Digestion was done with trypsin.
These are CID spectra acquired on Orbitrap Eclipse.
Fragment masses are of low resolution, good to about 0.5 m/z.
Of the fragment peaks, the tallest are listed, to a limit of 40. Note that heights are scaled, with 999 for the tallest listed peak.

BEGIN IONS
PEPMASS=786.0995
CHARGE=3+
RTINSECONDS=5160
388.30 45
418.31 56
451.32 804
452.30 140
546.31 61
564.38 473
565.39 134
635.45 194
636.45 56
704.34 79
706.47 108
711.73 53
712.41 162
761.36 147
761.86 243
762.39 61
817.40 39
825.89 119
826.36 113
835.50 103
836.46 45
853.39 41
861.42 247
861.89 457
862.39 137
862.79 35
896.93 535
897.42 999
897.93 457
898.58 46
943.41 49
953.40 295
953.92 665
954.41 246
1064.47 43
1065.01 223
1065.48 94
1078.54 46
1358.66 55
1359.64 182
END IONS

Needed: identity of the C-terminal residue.
K, that is, lysine.

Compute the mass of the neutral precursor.
2355.277 Da, i.e. (m/z − 1.00728) × 3.

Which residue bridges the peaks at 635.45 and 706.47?
Difference 71.02, in line with alanine (A) (residue mass 71.04).

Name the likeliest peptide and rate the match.
(tmtpro)-IQFC(cam)GPAGTDAVEAALK(tmtpro)
Match probability: 99%

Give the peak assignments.
b1 at 418.31 | y1 at 451.32 | y1 13C at 452.30 | b2 at 546.31 | y2 at 564.38 | y2 13C at 565.39 | y3 at 635.45 | y3 13C at 636.45 | y4 at 706.47 | b11(2+) at 711.73 | b12(2+) at 761.86 | b13(2+) at 825.89 | y5 at 835.50 | b4 at 853.39 | b14(2+) at 861.89 | b15(2+) at 897.42 | b16(2+) at 953.92 | b7 at 1078.54